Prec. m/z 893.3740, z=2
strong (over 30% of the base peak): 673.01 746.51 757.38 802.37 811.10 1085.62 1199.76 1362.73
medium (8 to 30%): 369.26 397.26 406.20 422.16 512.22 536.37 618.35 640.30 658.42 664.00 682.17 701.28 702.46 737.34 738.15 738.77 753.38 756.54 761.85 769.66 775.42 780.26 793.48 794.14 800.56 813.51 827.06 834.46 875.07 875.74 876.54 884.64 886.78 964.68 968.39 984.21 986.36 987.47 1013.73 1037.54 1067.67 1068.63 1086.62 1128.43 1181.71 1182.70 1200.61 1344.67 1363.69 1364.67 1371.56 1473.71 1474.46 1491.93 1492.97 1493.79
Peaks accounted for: 701.28 -> y_5, 800.56 -> y_6 +V, 1013.73 -> y_8 +GR, 1128.43 -> y_9 +D, 1371.56 -> y_11 +DQ, 793.48 -> y_13(2+) +DV, 658.42 -> b_6, 986.36 -> b_9 +DGR, 1085.62 -> b_10 +V, 1199.76 -> b_11 +N, 1362.73 -> b_12 +Y, 1491.93 -> b_13 +E, 746.51 -> b_13(2+), 811.10 -> b_14(2+) +E, 406.20 -> y_3-H2O, 397.26 -> b_4-H2O, 512.22 -> b_5-H2O, 640.30 -> b_6-H2O, 968.39 -> b_9-H2O, 1067.67 -> b_10-H2O, 1181.71 -> b_11-H2O, 1182.70 -> b_11-NH3, 1344.67 -> b_12-H2O, 1473.71 -> b_13-H2O, 884.64 -> prec-H2O(2+), 1068.63 -> b_10-H2O M+1, 1086.62 -> b_10 M+1, 1200.61 -> b_11 M+1, 1363.69 -> b_12 M+1, 1492.97 -> b_13 M+1
Best match: EADVDQDGRVNYEEF (99%)
Chemical formula: C75H108N20O31
Mass error: -8.7 ppm
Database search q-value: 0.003
Source protein: Calmodulin-like protein 5 (CALML5, Q9NZT1)
Neutral mass: 1784.733 Da
Termini: one end was not made by the enzyme

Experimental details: Sample species: Homo sapiens. Enzymatic digestion was performed using trypsin. Spectra were acquired by CID fragmentation; the instrument was LTQ Orbitrap Velos. Fragment m/z values are accurate only to about 0.5.